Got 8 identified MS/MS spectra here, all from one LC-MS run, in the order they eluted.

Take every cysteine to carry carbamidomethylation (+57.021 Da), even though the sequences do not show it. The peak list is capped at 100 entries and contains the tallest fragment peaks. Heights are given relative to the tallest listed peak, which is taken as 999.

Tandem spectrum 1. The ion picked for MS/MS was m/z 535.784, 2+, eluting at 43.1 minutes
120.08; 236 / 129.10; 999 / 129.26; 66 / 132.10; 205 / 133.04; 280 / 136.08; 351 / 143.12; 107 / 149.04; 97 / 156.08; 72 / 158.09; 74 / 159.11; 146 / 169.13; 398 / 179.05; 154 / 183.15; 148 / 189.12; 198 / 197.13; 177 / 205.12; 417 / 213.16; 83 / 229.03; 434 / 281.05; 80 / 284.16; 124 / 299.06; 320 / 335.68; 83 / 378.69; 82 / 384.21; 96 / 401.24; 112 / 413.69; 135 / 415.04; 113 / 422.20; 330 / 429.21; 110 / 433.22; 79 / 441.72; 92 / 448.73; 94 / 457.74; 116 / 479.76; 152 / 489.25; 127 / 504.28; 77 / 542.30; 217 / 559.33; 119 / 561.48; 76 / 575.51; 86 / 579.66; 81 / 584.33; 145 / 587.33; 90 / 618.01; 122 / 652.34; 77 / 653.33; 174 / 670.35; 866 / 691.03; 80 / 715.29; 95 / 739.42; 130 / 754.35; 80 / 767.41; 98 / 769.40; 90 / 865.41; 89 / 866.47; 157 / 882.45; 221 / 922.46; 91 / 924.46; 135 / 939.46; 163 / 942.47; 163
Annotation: 132.10 is y1 | 189.12 is y2 | 942.47 is y8 | 767.41 is b6 | 384.21 is b6++ | 882.45 is b7 | 441.72 is b7++ | 939.46 is b8 | 924.46 is y8-H2O | 587.33 is b5-NH3 | 865.41 is b7-NH3 | 433.22 is b7-NH3++ | 922.46 is b8-NH3 | 739.42 is a6 | 120.08 is imm(F) | 136.08 is imm(Y)
Peptide call: KTRFAYDGL
Probability: 95%
Species: Homo sapiens
Measured neutral mass: 1069.553 Da
Order not fixed by the main ion series: T2-Y6

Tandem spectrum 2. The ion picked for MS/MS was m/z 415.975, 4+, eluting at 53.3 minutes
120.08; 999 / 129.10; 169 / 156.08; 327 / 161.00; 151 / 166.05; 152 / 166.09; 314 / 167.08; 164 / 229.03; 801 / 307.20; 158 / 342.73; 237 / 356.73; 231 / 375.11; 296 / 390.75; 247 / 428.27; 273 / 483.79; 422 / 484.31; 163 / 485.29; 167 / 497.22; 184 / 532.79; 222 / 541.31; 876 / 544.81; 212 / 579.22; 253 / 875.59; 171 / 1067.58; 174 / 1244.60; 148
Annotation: 156.08 is y1 | 579.22 is y4 | 307.20 is b5++ | 356.73 is b6++ | 485.29 is b9++ | 120.08 is imm(F)
Peptide call: KNIRTVVTGIEM[+15.9949]FH
Probability: 90%
Species: Homo sapiens
Measured neutral mass: 1659.871 Da
Order not fixed by the main ion series: K1-T5, V7-G9, E11-F13

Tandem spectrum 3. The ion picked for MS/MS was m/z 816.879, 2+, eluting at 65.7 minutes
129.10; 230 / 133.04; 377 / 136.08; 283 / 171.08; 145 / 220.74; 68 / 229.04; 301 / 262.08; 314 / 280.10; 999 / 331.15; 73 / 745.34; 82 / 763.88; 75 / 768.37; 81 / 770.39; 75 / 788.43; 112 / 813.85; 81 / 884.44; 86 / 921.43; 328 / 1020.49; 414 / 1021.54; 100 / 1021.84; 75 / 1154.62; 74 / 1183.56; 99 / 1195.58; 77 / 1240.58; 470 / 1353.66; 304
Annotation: 280.10 is y2 | 921.43 is b8 | 1020.49 is b9 | 1183.56 is b10 | 1240.58 is b11 | 1353.66 is b12 | 262.08 is y2-H2O | 133.04 is imm(C(cam)) | 136.08 is imm(Y)
Peptide call: KIQESYGDVYGICT
Probability: 90%
Species: Homo sapiens
Measured neutral mass: 1631.743 Da
Order not fixed by the main ion series: K1-D8, C13-T14

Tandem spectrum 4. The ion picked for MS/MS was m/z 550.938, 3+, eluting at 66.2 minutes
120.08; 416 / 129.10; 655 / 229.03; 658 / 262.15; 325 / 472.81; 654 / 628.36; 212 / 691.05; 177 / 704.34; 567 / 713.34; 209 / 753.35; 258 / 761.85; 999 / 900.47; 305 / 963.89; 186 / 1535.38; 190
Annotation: 262.15 is y2 | 753.35 is y6 | 704.34 is y11++ | 761.85 is y12++ | 120.08 is imm(F)
Peptide call: KDGFRFFTNFESR
Probability: 90%
Species: Homo sapiens
Measured neutral mass: 1649.792 Da
Order not fixed by the main ion series: G3-F7, T8-E11, S12-R13

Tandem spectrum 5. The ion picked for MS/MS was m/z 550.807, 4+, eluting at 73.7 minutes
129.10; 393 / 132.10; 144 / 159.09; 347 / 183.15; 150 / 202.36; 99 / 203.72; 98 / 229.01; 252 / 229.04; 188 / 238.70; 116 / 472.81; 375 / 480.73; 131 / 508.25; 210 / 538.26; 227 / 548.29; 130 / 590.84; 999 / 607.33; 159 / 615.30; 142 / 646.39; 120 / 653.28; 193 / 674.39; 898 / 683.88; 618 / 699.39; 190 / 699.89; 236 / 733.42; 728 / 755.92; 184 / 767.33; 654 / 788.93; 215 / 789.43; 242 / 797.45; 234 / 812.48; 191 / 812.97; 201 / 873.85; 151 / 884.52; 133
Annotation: 590.84 is y10++ | 683.88 is y11++ | 733.42 is y12++ | 797.45 is y13++ | 508.25 is b4 | 607.33 is b5 | 788.93 is y13-NH3++ | 159.09 is imm(W) | 789.43 is y13-NH3++ isotope
Peptide call: KFTMVQVWPVRQVRPVTE
Probability: 90%
Species: Homo sapiens
Measured neutral mass: 2199.199 Da
Order not fixed by the main ion series: K1-M4, P9-E18

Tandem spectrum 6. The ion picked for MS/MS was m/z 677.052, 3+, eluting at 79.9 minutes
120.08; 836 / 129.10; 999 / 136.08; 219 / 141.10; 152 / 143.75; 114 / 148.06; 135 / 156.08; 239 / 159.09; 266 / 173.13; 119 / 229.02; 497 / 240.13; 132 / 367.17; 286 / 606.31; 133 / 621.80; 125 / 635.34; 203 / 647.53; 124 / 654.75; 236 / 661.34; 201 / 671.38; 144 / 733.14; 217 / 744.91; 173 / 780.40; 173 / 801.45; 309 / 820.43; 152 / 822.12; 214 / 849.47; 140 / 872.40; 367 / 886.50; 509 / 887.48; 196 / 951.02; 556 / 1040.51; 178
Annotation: 886.50 is y8 | 744.91 is y13++ | 801.45 is y14++ | 951.02 is y17++ | 671.38 is b12++ | 849.47 is y15-NH3++ | 240.13 is b2-H2O | 120.08 is imm(F)
Peptide call: KEGLLFEGRITPELLTRG
Probability: 90%
Species: Homo sapiens
Measured neutral mass: 2028.134 Da
Order not fixed by the main ion series: E2-L4, F6-I10, T11-P12, E13-G18

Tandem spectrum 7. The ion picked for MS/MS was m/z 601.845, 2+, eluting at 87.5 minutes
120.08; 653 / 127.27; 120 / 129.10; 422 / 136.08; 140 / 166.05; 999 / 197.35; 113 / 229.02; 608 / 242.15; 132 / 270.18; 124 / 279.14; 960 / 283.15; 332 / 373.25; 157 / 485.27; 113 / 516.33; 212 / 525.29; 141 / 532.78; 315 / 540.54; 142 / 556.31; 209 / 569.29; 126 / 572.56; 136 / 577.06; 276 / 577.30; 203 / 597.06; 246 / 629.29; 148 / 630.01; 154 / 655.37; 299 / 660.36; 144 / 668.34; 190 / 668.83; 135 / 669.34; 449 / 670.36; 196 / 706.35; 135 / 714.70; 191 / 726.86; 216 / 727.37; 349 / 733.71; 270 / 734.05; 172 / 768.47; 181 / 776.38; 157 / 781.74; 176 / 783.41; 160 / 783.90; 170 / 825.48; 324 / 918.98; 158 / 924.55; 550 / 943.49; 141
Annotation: 166.05 is y1 | 279.14 is y2 | 485.27 is b5 | 556.31 is b6 | 655.37 is b7 | 825.48 is b9 | 924.55 is b10 | 242.15 is GLA internal | 270.18 is VIG internal
Peptide call: KADGLAVIGVLM[+15.9949]
Probability: 99%
Species: Homo sapiens
Measured neutral mass: 1201.675 Da
Order not fixed by the main ion series: K1-L5, I8-G9

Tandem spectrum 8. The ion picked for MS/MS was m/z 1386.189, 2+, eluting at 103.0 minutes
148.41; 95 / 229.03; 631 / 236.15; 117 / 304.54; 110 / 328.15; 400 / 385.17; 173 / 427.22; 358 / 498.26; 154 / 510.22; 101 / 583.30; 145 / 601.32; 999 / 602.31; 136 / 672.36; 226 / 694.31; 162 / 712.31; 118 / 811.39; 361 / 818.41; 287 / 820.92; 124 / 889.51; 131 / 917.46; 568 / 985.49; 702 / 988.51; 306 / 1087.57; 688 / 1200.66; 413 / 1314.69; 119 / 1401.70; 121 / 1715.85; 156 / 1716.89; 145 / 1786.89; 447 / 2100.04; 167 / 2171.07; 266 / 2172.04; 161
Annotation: 601.32 is y6 | 672.36 is y7 | 985.49 is y10 | 818.41 is b8 | 917.46 is b9 | 988.51 is b10 | 1087.57 is b11 | 1200.66 is b12 | 1314.69 is b13 | 1715.85 is b17 | 1786.89 is b18 | 2100.04 is b21 | 2171.07 is b22 | 583.30 is y6-H2O | 328.15 is PTE internal | 385.17 is APSE internal | 427.22 is PTEV internal
Peptide call: KGDGPYSLVAVINSAQDAPSEAPTEVGV
Probability: 90%
Species: Homo sapiens
Measured neutral mass: 2770.363 Da
Order not fixed by the main ion series: K1-L8, S14-D17, P19-E21, P23-V28

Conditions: Source organism: Homo sapiens. Sarkosyl-insoluble pellets from frontal cortex of Alzheimer's disease brains were analysed by quantitative proteomics to measure amyloid-beta and tau peptides and their modifications. All runs are from AD brains; there is no control group. Sample details: material: frontal cortex; clinical group: Alzheimer's disease. For digestion, Lys-N was used. Run on Orbitrap Eclipse, fragmented with HCD.